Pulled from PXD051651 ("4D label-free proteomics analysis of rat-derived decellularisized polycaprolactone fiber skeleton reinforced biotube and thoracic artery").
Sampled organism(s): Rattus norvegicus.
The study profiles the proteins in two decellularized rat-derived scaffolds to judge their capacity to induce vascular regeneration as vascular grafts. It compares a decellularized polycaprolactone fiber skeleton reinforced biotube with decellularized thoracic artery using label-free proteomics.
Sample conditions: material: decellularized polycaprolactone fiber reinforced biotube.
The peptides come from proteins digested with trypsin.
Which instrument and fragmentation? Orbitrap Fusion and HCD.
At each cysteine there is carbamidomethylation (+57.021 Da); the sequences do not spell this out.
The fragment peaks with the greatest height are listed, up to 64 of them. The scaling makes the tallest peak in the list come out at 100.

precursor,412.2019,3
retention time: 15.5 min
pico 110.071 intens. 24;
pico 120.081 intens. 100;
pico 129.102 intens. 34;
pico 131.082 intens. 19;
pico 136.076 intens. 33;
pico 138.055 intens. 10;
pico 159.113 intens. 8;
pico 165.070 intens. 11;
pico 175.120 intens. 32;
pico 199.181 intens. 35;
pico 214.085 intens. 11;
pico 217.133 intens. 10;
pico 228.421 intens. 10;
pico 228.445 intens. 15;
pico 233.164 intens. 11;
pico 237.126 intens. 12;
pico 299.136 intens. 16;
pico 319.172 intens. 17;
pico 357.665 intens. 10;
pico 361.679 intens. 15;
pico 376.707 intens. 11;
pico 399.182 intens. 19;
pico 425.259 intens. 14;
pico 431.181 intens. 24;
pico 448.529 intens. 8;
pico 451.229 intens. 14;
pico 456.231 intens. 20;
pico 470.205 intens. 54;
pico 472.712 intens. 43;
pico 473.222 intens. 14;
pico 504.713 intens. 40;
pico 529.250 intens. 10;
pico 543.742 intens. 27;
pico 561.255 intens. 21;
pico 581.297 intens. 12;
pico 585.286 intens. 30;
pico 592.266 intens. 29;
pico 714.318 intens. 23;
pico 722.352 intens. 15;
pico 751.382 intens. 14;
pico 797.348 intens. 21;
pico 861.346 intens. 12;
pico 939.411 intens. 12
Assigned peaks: 110.071 imm H, 120.081 imm F, 175.120 y1, 199.181 a2, 319.172 y3, 357.665 y6++, 399.182 y7-CH4SO++, 431.181 y7++, 456.231 y4, 472.712 y8-CH4SO++, 504.713 y8++, 561.255 y9++, 714.318 y6, 861.346 y7
Call: ILFM(+15.99)EEHGSR
P(correct): 0.99
Mods: oxidation on M4 | Calculated monoisotopic mass: 1233.5812 Da | Backbone bonds with an ion: 7 of 9 | Source protein: Collagen alpha-5(VI) chain (Col6a5, A0A0G2JTX7) | Position in protein: 928-937 | Specificity: one end was not made by the enzyme